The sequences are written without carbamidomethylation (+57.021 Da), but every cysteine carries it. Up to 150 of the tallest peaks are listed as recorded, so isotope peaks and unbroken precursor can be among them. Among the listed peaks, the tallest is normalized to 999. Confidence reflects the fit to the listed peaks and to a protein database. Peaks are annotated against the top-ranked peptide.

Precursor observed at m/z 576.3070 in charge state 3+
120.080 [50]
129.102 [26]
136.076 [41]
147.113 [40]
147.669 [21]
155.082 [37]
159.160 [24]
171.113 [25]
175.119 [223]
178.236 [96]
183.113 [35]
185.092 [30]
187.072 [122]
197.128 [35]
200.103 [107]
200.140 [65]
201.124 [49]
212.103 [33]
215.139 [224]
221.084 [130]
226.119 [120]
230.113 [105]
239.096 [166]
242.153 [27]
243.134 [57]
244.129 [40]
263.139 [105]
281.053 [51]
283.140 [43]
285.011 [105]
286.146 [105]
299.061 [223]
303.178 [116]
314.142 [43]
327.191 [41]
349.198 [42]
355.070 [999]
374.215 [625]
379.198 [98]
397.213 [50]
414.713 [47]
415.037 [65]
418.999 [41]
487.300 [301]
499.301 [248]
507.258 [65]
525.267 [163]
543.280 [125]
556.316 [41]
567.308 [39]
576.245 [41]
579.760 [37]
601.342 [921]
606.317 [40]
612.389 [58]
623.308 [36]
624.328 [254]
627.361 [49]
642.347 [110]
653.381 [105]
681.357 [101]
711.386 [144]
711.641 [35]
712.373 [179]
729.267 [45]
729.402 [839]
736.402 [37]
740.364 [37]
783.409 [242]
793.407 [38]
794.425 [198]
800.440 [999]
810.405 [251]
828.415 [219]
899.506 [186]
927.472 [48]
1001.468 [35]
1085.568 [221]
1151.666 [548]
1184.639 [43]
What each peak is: 175.12 = y1, 303.18 = y2, 374.22 = y3, 487.30 = y4, 601.34 = y5, 729.40 = y6, 800.44 = y7, 899.51 = y8, 1085.57 = y10, 1184.64 = y11, 243.13 = b2, 543.28 = b5, 642.35 = b6, 828.42 = b8, 927.47 = b9, 712.37 = y6-NH3, 783.41 = y7-NH3, 397.21 = b4-H2O, 525.27 = b5-H2O, 681.36 = b7-H2O, 810.41 = b8-H2O, 215.14 = a2, 171.11 = internal-VA, 187.07 = internal-GE, 200.10 = internal-AQ, 212.10 = internal-TQ-H2O, 230.11 = internal-TQ
Candidate sequences:
1. ELATQVGEVAQNIAQR (0.99)
Chemical formula: C72H123N23O26
Calculated mass: 1725.9010 Da
Explained intensity: 56%
Bonds covered: 11 of 15
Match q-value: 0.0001
Organism: Trichoplusia ni
Measured neutral mass: 1725.899 Da
Order taken from the database: E1-L2, A3-Q5, G7-E8

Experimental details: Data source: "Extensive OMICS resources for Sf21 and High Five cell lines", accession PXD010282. Species in the dataset: Spodoptera frugiperda and Trichoplusia ni. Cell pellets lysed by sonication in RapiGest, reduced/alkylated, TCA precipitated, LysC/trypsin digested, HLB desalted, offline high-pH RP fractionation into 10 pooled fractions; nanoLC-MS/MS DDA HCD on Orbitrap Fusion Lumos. Recorded for this sample: strain: High Five; material: cells; extract: tryptic peptides, high pH reversed-phase prefractionated; method: MaxQuant Andromeda peak list, HCD FTMS. Digest: trypsin. Fragment peaks have been charge-reduced to 1+ wherever their charge could be determined.